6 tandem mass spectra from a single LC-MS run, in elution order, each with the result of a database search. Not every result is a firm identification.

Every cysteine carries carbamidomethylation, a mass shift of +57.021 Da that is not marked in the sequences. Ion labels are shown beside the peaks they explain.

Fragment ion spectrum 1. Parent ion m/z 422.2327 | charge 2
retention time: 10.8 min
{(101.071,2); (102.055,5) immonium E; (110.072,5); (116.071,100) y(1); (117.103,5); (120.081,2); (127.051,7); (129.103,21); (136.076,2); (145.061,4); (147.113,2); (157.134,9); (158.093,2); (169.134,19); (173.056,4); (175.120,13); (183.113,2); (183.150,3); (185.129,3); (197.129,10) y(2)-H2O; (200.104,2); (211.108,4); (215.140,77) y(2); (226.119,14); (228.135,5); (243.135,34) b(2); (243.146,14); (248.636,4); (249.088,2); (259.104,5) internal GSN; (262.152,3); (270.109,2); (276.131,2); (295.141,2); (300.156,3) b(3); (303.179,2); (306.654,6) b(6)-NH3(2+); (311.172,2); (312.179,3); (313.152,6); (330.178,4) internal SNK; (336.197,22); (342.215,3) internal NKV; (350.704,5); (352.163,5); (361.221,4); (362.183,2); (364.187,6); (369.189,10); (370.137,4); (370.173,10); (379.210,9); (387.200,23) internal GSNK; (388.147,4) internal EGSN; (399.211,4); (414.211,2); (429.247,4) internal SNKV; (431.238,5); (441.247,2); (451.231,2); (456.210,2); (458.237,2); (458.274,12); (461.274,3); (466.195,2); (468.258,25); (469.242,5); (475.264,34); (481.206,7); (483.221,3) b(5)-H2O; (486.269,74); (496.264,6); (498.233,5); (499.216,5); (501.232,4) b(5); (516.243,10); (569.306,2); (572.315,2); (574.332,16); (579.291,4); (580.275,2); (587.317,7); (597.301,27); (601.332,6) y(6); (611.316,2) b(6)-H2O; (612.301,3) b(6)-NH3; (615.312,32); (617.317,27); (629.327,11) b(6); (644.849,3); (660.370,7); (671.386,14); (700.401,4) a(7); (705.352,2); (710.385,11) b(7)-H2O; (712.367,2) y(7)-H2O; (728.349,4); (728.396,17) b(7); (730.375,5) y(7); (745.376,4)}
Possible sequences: {"IEGSNKVP": "98%"}
Precursor mass error: +1.3 ppm
Backbone bonds with an ion: 6 of 7
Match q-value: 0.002

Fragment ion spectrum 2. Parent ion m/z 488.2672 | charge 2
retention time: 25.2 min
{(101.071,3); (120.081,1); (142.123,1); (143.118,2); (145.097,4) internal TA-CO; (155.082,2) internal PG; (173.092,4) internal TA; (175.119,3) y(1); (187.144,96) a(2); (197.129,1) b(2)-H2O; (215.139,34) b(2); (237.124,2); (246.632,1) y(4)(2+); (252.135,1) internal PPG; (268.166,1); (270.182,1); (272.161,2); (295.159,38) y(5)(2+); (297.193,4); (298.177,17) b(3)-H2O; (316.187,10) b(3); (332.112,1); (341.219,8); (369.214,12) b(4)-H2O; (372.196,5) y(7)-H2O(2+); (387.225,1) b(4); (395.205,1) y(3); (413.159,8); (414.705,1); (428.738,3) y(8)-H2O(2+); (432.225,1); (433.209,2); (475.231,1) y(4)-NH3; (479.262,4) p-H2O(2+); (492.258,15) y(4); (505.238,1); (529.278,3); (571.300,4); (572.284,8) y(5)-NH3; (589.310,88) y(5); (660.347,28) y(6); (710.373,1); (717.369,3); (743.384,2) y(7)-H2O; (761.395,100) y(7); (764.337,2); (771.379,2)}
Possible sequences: {"TLTAPPGYR": "99%"}
Precursor mass error: +1.3 ppm
Backbone bonds with an ion: 6 of 8
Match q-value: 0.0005

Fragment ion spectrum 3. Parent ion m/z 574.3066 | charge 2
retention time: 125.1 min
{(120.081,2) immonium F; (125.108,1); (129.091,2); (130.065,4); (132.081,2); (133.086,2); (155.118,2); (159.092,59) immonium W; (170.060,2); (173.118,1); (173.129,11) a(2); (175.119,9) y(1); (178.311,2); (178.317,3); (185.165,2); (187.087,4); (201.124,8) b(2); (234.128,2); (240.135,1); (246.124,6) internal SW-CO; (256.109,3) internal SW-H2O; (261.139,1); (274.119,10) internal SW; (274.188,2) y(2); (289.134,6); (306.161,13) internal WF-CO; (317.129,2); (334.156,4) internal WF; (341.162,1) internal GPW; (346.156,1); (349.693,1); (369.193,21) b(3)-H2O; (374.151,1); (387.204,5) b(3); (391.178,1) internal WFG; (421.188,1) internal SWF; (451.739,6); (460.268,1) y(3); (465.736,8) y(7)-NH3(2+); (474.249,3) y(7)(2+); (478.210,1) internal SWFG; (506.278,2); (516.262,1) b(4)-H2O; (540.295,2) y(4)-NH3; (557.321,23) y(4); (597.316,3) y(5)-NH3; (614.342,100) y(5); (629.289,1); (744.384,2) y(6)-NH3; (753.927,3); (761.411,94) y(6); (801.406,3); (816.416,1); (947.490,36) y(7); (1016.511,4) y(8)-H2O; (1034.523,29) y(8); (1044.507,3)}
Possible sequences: {"LSWFGPWVR": "99%"}
Precursor mass error: +1.0 ppm
Backbone bonds with an ion: 8 of 8
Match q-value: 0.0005

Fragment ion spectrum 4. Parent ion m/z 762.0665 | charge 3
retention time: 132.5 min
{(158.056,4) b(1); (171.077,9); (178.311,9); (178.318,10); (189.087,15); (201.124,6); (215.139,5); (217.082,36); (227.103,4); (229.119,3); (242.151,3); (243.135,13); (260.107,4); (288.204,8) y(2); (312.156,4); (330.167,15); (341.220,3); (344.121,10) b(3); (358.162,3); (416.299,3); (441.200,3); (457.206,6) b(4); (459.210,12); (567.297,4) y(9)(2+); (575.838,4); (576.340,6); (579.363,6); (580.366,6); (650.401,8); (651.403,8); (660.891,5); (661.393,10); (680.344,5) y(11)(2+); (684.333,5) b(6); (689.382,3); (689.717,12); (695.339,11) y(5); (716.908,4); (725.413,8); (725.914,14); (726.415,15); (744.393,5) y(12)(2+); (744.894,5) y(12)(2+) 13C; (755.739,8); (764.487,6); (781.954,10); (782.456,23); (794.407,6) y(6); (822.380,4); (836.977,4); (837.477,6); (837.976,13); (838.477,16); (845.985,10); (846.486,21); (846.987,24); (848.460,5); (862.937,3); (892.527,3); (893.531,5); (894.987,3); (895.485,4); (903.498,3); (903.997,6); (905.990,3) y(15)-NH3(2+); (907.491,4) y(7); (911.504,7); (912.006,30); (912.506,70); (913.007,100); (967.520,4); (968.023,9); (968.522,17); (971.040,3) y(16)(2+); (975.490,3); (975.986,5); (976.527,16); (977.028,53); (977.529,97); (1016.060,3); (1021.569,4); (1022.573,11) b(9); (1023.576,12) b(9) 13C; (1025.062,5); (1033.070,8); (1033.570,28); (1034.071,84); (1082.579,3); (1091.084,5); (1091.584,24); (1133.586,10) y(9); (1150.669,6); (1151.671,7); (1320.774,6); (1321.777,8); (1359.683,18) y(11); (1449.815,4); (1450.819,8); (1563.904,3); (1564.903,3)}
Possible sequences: {"(+43.01)-NADLQVLKPEPELVYEDLR": "40%", "none of these": "60%"}

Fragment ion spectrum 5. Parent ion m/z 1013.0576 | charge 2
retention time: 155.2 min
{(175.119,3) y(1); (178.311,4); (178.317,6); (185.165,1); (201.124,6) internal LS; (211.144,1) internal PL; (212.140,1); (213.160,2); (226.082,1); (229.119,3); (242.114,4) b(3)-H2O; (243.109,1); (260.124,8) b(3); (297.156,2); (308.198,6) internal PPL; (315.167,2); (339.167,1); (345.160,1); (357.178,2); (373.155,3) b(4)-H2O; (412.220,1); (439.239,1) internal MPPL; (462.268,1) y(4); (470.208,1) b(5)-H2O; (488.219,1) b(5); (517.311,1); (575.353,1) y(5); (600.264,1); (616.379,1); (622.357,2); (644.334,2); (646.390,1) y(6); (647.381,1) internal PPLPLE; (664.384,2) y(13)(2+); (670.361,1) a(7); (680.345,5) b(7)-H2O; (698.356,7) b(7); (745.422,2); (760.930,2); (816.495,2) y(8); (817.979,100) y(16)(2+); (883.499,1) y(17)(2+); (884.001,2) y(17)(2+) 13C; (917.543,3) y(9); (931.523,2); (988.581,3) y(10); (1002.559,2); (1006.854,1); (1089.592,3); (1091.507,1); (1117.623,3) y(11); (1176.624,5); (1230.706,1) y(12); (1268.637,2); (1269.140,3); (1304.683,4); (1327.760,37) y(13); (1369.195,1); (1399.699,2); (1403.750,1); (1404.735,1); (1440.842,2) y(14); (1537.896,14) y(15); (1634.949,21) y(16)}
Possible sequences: {"TGTMPPLPLEATGLALSSLR": "99%"}
Precursor mass error: +1.5 ppm
Backbone bonds with an ion: 14 of 19
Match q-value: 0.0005

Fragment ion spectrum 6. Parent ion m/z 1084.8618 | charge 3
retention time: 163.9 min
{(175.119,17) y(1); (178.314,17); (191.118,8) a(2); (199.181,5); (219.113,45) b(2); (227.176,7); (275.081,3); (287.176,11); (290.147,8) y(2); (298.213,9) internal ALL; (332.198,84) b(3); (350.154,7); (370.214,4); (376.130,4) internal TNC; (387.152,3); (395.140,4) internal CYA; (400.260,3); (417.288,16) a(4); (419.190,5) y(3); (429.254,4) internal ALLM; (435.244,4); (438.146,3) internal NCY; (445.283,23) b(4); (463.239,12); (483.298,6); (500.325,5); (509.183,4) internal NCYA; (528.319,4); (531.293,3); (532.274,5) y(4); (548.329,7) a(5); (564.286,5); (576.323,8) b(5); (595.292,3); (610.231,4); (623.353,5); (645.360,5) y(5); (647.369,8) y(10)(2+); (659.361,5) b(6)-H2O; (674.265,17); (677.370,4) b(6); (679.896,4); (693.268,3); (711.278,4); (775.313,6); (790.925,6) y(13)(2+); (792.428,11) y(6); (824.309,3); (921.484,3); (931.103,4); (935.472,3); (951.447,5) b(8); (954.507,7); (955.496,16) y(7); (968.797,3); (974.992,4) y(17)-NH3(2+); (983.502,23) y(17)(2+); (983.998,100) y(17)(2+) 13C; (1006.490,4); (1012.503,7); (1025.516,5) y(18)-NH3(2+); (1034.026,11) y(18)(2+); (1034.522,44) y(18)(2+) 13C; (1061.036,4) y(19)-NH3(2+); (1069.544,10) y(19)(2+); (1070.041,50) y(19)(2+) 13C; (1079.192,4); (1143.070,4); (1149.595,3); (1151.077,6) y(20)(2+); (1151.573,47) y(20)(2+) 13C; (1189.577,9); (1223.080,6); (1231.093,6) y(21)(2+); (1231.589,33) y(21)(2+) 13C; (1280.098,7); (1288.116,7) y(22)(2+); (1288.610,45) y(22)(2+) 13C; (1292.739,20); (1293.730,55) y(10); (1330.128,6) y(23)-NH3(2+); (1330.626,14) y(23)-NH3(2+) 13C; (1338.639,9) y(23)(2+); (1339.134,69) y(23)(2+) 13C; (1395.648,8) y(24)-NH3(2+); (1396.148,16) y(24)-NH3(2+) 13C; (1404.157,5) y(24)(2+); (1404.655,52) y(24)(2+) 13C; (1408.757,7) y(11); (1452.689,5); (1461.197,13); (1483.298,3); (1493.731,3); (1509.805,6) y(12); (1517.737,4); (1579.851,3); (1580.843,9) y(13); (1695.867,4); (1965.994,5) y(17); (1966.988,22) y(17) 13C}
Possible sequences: {"FALLMTNCYATPSSNATDPLKYFIIQ(+0.98)DR via the M+1 peak": "90%"}
Backbone bonds with an ion: 21 of 27

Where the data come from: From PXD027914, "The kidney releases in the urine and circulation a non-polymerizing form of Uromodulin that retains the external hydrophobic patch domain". The biological material was derived from Homo sapiens. The study asks whether a non-polymerizing form of uromodulin that keeps the external hydrophobic patch (THP+EHP) exists in urine and serum. Uromodulin was immunoprecipitated from human urine (after removing polymerizing THP) or from serum and digested with trypsin or chymotrypsin to map its C terminus by LC-MS/MS with different fragmentation modes. Sample details: method: Orbitrap Fusion Lumos, trypsin digest, EThcD. Digestion was done with trypsin. The method of fragmentation was HCD.